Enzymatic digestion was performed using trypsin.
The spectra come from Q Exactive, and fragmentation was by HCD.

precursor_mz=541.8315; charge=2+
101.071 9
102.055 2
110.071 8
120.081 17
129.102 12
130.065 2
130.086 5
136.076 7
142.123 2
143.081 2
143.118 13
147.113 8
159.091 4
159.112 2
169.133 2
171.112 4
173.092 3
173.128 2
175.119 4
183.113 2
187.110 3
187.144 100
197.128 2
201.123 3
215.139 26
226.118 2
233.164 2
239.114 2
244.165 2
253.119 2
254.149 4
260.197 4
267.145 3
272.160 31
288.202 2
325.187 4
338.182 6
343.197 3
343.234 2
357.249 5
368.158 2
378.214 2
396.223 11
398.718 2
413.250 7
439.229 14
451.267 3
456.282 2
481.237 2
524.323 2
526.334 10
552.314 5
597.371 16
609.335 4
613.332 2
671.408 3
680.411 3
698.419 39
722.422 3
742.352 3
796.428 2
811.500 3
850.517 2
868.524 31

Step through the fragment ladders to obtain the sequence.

With m/z 541.8315 and charge 2+, the precursor has a neutral mass of 1081.648 Da.

y ladder as read from the C-terminus, with water plus a proton (19.018) as the base:
y1 147.113: +128.095 = K
y2 260.197: +113.084 = L/I
y3 413.250: +153.053 = H(+15.99)
y4 526.334: +113.084 = L/I
y5 597.371: +71.037 = A
y6 698.419: +101.048 = T
y7 811.500: +113.081 = L/I
y8 868.524: +57.024 = G
Gap between the last y ion and the whole peptide (MH+): 214.13 = a gap consistent with L/I + T

b ladder, starting at 1.007 for a proton, read from the N-terminus:
b2 215.139: +214.132 = a gap consistent with L/I + T
b3 272.160: +57.021 = G

Result: [214.132]GLTALH[+15.9949]LK, incomplete where a mass is shown. Mass does not tell L from I, so L stands for either.

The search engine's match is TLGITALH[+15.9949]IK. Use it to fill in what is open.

214.132 Da is TL, whose residues add up to 214.132.
Its calculated mass is 1081.650 Da, and the precursor gives 1081.648.

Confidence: 0.90
Peak labels:
110.071,Imm-H
129.102,y1-H2O
130.086,y1-NH3
143.118,internal-LG-CO
147.113,y1
171.112,internal-LG
173.092,internal-TA
187.144,a2
197.128,b2-H2O
215.139,b2
244.165,a3
254.149,b3-H2O
260.197,y2
267.145,internal-LH[+15.9949]
272.160,b3
338.182,internal-ALH[+15.9949]
343.197,internal-GITA
396.223,y3-NH3
413.250,y3
439.229,internal-TALH[+15.9949]
451.267,internal-ALH[+15.9949]I
526.334,y4
597.371,y5
680.411,y6-H2O
698.419,y6
811.500,y7
850.517,y8-H2O
868.524,y8